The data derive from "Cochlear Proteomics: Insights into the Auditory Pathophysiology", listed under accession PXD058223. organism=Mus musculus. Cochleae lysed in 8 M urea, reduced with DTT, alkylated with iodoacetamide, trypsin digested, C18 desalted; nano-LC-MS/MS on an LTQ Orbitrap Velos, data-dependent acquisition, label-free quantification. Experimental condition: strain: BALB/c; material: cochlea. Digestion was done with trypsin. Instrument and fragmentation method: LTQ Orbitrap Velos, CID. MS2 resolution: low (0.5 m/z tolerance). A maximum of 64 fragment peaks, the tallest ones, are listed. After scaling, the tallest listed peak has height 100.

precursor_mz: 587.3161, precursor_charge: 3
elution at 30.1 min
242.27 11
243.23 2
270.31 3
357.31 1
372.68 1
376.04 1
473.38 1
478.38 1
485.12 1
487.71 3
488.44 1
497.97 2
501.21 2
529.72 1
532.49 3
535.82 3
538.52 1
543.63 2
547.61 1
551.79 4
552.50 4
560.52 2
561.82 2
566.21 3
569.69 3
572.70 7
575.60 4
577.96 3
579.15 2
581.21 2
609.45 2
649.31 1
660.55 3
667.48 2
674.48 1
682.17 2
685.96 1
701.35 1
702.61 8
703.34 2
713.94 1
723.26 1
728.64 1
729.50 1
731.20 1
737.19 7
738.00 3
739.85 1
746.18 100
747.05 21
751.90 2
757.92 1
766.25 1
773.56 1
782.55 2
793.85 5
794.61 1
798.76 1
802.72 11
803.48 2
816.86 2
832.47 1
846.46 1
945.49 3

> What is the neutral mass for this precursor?
M = (m/z − 1.00728) × 3 = 1758.926 Da.

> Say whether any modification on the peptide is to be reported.
Yes, the following: carbamidomethylation on the N-terminus.

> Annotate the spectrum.
242.27 a2+; 270.31 b2+; 532.49 y5+; 660.55 y6+; 702.61 y13++; 737.19 y14-H2O++; 746.18 y14++; 802.72 y15++

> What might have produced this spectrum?
(cam)-VLSGEDKSNIKAAWGK
Confidence: 85%